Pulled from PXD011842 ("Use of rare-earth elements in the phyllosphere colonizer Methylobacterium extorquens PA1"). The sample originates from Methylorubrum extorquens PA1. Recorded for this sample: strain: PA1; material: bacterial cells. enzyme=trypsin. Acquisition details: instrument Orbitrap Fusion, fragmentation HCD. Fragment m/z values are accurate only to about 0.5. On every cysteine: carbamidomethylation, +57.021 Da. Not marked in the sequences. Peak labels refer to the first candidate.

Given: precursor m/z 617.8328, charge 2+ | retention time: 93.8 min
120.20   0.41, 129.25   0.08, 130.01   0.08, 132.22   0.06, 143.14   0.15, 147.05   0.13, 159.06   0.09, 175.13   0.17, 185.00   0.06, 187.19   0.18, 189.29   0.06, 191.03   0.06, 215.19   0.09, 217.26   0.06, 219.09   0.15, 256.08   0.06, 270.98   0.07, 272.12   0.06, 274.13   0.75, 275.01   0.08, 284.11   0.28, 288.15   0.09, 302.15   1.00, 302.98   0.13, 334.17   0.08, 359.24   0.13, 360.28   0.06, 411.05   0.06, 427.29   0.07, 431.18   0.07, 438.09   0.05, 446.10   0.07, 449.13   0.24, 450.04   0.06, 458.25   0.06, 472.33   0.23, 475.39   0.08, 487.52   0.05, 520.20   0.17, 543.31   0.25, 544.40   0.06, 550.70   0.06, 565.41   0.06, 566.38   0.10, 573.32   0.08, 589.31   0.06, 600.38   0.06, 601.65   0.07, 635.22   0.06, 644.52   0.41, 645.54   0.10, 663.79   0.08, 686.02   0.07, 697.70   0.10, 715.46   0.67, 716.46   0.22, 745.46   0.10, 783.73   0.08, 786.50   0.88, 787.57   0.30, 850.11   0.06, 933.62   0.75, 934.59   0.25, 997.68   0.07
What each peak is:
- y1 +R, 175.13
- y2 +L, 288.15
- y3 +A, 359.24
- y4 +L, 472.33
- y5 +A, 543.31
- y6 +T, 644.52
- y7 +A, 715.46
- y8 +A, 786.50
- y9 +F, 933.62
- b2 +DW, 302.15
- b3 +F, 449.13
- b4 +A, 520.20
- b2-18, 284.11
- b3-18, 431.18
- b5-18, 573.32
- a2, 274.13
- immonium F, 120.20
- immonium W, 159.06
- b3 iso1, 450.04
- y5 iso1, 544.40
- y6 iso1, 645.54
- y7 iso1, 716.46
- y8 iso1, 787.57
- y9 iso1, 934.59
Match: DWFAATALALR (confident, 99%)
Modified residues: none; Formula: C58H87N15O15; Calculated mass: 1233.6506 Da; Error: +0.4 ppm; Bonds covered: 9 of 10; Measured neutral mass: 1233.651 Da; Residues whose order the peaks leave open: D1-W2